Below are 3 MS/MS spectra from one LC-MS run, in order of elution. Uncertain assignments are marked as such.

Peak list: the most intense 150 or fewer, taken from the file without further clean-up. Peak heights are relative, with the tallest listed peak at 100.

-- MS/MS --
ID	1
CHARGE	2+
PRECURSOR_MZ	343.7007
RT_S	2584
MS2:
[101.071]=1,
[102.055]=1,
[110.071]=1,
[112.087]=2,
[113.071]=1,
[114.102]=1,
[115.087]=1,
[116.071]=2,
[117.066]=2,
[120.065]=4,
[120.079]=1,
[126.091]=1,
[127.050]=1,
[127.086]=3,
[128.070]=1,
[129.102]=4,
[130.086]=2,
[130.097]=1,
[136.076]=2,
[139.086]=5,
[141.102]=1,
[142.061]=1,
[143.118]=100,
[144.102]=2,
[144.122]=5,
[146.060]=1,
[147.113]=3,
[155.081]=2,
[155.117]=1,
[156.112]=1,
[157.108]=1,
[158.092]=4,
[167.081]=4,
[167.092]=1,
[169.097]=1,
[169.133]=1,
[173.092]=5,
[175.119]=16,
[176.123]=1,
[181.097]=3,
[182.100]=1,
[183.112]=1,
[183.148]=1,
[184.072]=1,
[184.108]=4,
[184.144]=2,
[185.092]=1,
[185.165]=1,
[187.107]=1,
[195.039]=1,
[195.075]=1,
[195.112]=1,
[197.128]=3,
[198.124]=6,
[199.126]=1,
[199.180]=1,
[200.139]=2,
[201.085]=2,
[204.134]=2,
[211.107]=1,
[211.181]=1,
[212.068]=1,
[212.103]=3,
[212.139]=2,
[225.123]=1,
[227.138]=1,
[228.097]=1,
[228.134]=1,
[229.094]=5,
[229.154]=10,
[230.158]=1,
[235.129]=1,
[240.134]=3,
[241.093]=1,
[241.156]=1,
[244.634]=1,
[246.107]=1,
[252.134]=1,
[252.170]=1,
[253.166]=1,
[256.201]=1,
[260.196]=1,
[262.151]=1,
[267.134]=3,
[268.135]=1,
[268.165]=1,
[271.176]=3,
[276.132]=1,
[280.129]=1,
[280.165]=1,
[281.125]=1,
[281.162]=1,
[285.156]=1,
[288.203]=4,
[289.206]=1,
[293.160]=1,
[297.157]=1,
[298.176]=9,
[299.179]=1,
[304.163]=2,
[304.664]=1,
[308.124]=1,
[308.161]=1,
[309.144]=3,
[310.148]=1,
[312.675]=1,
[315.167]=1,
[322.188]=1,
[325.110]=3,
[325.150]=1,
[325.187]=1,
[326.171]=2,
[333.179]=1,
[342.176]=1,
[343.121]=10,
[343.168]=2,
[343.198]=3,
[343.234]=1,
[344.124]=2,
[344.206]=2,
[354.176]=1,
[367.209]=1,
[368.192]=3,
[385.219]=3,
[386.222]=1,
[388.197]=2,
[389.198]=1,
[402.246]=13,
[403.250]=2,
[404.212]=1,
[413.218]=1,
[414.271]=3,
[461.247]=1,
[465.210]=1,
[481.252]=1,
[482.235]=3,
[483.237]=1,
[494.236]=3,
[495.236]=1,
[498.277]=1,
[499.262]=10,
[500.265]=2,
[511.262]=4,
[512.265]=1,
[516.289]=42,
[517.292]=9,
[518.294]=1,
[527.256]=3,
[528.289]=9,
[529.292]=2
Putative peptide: [Carbamidomethyl]-LGGGGLR
Confidence: moderate
Ions assigned:
* 175.119 = y1
* 288.203 = y2
* 402.246 = y4
* 516.289 = y6
* 228.134 = b2
* 285.156 = b3
* 157.108 = y1-H2O
* 158.092 = y1-NH3
* 271.176 = y2-NH3
* 385.219 = y4-NH3
* 499.262 = y6-NH3
* 143.118 = a1
* 200.139 = a2
* 229.094 = internal GGGG
* 112.087 = imm R-NH3
* 144.122 = a1 isotope
* 176.123 = y1 isotope
* 289.206 = y2 isotope
* 386.222 = y4-NH3 isotope
* 403.250 = y4 isotope
* 500.265 = y6-NH3 isotope
* 517.292 = y6 isotope
* 518.294 = y6 2nd isotope

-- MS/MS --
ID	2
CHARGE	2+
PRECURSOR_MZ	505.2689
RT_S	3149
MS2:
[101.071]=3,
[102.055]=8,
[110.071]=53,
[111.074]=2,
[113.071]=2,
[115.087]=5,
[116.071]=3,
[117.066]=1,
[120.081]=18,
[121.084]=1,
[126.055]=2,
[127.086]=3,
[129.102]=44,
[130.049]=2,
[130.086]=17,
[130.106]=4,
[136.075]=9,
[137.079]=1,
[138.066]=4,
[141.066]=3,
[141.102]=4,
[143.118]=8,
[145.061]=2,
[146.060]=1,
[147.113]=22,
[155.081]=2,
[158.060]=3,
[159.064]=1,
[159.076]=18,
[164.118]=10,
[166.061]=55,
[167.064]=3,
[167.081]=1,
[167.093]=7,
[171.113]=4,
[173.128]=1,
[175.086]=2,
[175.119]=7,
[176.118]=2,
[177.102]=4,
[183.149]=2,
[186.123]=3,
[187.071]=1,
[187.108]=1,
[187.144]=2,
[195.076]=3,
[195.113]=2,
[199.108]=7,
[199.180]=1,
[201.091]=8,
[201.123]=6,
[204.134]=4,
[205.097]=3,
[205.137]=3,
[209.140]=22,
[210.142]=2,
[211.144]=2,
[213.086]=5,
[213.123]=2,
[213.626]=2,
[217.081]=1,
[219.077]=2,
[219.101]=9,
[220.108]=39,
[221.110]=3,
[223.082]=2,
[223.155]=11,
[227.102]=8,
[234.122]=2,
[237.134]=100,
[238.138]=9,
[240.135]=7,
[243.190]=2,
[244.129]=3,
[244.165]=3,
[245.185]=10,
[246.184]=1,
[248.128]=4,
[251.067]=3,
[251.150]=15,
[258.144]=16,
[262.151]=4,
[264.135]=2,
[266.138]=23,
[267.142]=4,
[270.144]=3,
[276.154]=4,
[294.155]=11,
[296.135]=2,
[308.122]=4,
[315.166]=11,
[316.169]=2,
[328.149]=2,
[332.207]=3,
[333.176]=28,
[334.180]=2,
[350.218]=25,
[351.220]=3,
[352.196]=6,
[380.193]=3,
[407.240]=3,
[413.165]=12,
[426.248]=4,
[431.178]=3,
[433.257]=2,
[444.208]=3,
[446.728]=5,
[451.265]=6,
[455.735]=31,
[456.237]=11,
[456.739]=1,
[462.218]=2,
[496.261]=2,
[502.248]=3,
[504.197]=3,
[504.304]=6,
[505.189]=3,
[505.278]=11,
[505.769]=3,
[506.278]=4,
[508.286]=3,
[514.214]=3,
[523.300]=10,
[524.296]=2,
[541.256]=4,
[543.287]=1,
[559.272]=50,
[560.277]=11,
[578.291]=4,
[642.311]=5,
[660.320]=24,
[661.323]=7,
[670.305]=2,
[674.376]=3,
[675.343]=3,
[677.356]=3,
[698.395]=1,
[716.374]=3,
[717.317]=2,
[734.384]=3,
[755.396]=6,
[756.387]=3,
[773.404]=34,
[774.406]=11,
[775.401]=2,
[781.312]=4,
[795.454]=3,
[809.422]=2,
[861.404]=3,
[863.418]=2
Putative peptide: VHLTPE[Carbamidomethyl]EK
Confidence: low
Could also be: VHLTPEE[Carbamidomethyl]K, very low
These differ only in where the modification sits.
Ions assigned for the first candidate:
* 147.113 = y1
* 276.154 = y2
* 462.218 = y3
* 559.272 = y4
* 660.320 = y5
* 773.404 = y6
* 455.735 = y7++
* 237.134 = b2
* 350.218 = b3
* 451.265 = b4
* 734.384 = b6
* 863.418 = b7
* 129.102 = y1-H2O
* 130.086 = y1-NH3
* 258.144 = y2-H2O
* 444.208 = y3-H2O
* 541.256 = y4-H2O
* 642.311 = y5-H2O
* 755.396 = y6-H2O
* 446.728 = y7-H2O++
* 332.207 = b3-H2O
* 433.257 = b4-H2O
* 716.374 = b6-H2O
* 209.140 = a2
* 496.261 = p-H2O++
* 171.113 = internal TP-CO
* 199.108 = internal TP
* 223.155 = internal HL-CO
* 251.150 = internal HL
* 352.196 = internal HLT
* 413.165 = internal PE[Carbamidomethyl]E
* 514.214 = internal TPE[Carbamidomethyl]E
* 102.055 = imm E
* 110.071 = imm H
* 111.074 = imm H isotope
* 130.106 = y1-H2O isotope
* 210.142 = a2 isotope
* 238.138 = b2 isotope
* 351.220 = b3 isotope
* 456.237 = y7++ isotope
* 456.739 = y7++ 2nd isotope
* 560.277 = y4 isotope
* 661.323 = y5 isotope
* 774.406 = y6 isotope

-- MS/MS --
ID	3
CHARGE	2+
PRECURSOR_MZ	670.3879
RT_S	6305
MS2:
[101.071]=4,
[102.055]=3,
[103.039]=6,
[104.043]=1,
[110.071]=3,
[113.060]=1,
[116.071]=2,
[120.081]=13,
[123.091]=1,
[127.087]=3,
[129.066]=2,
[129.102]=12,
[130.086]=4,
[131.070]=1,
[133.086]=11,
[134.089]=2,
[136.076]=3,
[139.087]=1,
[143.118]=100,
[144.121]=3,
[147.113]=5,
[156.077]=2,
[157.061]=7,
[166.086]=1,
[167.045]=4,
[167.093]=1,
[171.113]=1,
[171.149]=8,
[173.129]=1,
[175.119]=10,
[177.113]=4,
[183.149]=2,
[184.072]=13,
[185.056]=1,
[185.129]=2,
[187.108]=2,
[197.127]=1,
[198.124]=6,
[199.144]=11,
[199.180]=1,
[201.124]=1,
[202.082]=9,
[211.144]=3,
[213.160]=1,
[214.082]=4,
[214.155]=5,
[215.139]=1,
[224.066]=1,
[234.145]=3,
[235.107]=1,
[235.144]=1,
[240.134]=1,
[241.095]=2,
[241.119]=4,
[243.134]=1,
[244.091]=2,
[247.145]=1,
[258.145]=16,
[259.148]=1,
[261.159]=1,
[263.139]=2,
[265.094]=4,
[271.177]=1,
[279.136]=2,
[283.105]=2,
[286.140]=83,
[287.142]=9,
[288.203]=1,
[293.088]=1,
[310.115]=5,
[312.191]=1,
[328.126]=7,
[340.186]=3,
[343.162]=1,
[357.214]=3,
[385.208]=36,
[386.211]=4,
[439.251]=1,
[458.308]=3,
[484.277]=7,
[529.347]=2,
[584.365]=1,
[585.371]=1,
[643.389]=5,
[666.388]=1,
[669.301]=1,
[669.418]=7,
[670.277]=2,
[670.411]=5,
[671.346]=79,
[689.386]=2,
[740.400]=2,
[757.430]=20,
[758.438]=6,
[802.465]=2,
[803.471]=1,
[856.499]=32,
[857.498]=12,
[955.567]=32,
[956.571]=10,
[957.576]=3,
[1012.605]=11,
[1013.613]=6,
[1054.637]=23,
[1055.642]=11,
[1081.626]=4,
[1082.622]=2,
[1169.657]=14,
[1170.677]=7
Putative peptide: [Carbamidomethyl]-IDVVVNNAGILR
Confidence: high
Mods: carbamidomethylation on the N-terminus; Formula: C58H102N18O18; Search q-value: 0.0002; Protein match: Peroxisomal multifunctional enzyme type 2 (HSD17B4, P51659); Residues: 93-104; Protein's organism: Homo sapiens; Residues whose order the peaks leave open: G9-I10
Ions assigned:
* 175.119 = y1
* 288.203 = y2
* 458.308 = y4
* 529.347 = y5
* 643.389 = y6
* 757.430 = y7
* 856.499 = y8
* 955.567 = y9
* 1054.637 = y10
* 1169.657 = y11
* 171.113 = b1
* 286.140 = b2
* 385.208 = b3
* 484.277 = b4
* 271.177 = y2-NH3
* 740.400 = y7-NH3
* 143.118 = a1
* 258.145 = a2
* 357.214 = a3
* 101.071 = internal AG-CO
* 129.066 = internal AG
* 171.149 = internal VV-CO
* 199.144 = internal VV
* 144.121 = a1 isotope
* 259.148 = a2 isotope
* 287.142 = b2 isotope
* 386.211 = b3 isotope
* 758.438 = y7 isotope
* 857.498 = y8 isotope
* 956.571 = y9 isotope
* 957.576 = y9 2nd isotope
* 1055.642 = y10 isotope

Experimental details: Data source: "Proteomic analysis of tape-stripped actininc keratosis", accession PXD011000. Material from Homo sapiens was analysed. The study evaluates tape stripping of the stratum corneum as a non-invasive way to profile the skin proteome in actinic keratosis. Tape strips from lesional and normal skin of five patients were analysed by label-free LC-MS/MS, each in two technical replicate injections. Experimental condition: material: skin stratum corneum (tape strip); clinical group: normal skin. Protein digestion was performed with trypsin. The mass spectrometer used was Q Exactive, with HCD as the fragmentation method.